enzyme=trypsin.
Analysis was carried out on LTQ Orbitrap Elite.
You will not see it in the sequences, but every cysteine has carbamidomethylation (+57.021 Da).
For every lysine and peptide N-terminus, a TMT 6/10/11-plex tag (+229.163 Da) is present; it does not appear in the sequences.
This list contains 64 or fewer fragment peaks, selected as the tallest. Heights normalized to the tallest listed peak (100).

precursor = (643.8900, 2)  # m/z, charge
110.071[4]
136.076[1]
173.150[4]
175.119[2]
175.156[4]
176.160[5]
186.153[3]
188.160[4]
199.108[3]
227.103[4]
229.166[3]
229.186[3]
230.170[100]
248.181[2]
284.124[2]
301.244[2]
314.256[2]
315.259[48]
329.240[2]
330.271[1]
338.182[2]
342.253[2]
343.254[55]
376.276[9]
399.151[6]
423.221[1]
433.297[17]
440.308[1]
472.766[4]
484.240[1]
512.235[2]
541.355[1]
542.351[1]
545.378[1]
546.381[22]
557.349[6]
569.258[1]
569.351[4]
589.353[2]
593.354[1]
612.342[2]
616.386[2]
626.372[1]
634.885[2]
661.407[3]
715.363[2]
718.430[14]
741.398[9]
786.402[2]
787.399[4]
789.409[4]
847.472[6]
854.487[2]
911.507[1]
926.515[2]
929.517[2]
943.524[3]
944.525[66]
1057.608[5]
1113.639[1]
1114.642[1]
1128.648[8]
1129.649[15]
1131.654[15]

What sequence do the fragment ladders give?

At charge 2+, a precursor m/z of 643.8900 gives a neutral mass of 1285.765 Da.

The y series goes from the C-terminus, and its starting value is water plus a proton (19.018):
y1 376.276: +357.258 = K(+229.16)
y2 433.297: +57.021 = G
y3 546.381: +113.084 = L/I
y4 661.407: +115.026 = D
y5 718.430: +57.023 = G
y6 847.472: +129.042 = E
y7 944.525: +97.053 = P
Taking the last y ion from MH+ leaves 342.25 = L/I with the terminal +229.16

b-ion series, N-terminus onward, starting at 1.007 (a proton):
b1 343.254: +342.247 = L/I with the terminal +229.16
b2 440.308: +97.054 = P
b3 569.351: +129.043 = E
b4 626.372: +57.021 = G
b5 741.398: +115.026 = D
b6 854.487: +113.089 = L/I
b7 911.507: +57.020 = G
Beyond the last b ion, up to the whole peptide (MH+, less water): 357.26 = K(+229.16)

The assignment is LPEGDLGK, and calculation gives its mass as 1285.765 Da. The masses do not tell L from I, so that choice is not read from the ladders.

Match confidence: 0.99
Peak labels:
m/z 376.276: y1
m/z 433.297: y2
m/z 546.381: y3
m/z 661.407: y4
m/z 718.430: y5
m/z 847.472: y6
m/z 944.525: y7
m/z 472.766: y7^2+
m/z 343.254: b1
m/z 440.308: b2
m/z 569.351: b3
m/z 626.372: b4
m/z 741.398: b5
m/z 854.487: b6
m/z 911.507: b7
m/z 926.515: y7-H2O
m/z 315.259: a1
m/z 541.355: a3
m/z 634.885: precursor-H2O^2+
m/z 199.108: internal-PE-CO
m/z 227.103: internal-PE
m/z 284.124: internal-PEG
m/z 399.151: internal-PEGD
m/z 512.235: internal-PEGDL
m/z 569.258: internal-PEGDLG
m/z 230.170: intact tag